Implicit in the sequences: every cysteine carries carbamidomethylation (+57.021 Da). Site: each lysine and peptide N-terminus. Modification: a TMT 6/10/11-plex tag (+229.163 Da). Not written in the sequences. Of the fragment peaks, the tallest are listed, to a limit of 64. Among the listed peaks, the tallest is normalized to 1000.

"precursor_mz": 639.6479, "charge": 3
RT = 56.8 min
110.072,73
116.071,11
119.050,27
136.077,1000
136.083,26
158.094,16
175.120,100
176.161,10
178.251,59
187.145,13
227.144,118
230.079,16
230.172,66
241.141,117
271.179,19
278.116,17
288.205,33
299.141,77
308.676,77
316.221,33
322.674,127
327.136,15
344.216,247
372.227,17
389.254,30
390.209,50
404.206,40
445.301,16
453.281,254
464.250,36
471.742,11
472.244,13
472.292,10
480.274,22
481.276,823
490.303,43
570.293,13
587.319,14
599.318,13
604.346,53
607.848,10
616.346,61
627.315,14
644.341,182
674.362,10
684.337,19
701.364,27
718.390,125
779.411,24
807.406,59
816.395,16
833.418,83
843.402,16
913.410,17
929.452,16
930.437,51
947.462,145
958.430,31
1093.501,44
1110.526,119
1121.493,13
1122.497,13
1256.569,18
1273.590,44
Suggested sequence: NHYYYNDNNTTIR (confidence 99%)
Modifications: only the fixed ones | Mass error: +10.6 ppm | Intensity explained: 88% | Cleavages seen: 12 of 12 | Residues the ladder does not order: none
Assignments:
mz,ion
110.07,Imm-H
136.08,Imm-Y
158.09,y1-NH3
175.12,y1
230.08,internal-ND
230.17,intact tag
241.14,b2++
271.18,y2-NH3
278.12,internal-YN
288.21,y2
299.14,internal-YY-CO
316.22,a1
322.67,b3++
327.14,internal-YY
344.22,b1
372.23,y3-NH3
389.25,y3
404.21,b4++
453.28,a2
464.25,b2-NH3
472.29,y4-H2O
481.28,b2
490.30,y4
587.32,y5-NH3
604.35,y5
616.35,a3
627.32,b3-NH3
644.34,b3
701.36,y6-NH3
718.39,y6
779.41,a4
807.41,b4
816.40,y7-NH3
833.42,y7
929.45,y8-H2O
930.44,y8-NH3
947.46,y8
1093.50,y9-NH3
1110.53,y9
1256.57,y10-NH3
1273.59,y10

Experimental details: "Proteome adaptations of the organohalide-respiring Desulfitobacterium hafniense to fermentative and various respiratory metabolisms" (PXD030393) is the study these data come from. The biological material was derived from Desulfitobacterium hafniense DCB-2. Sample details: strain: DCB-2; material: cells; extract: OFF-Gel peptide fraction; fraction: 09. Enzyme used for proteolysis: trypsin. Recorded with HCD fragmentation (instrument: Orbitrap Fusion Lumos).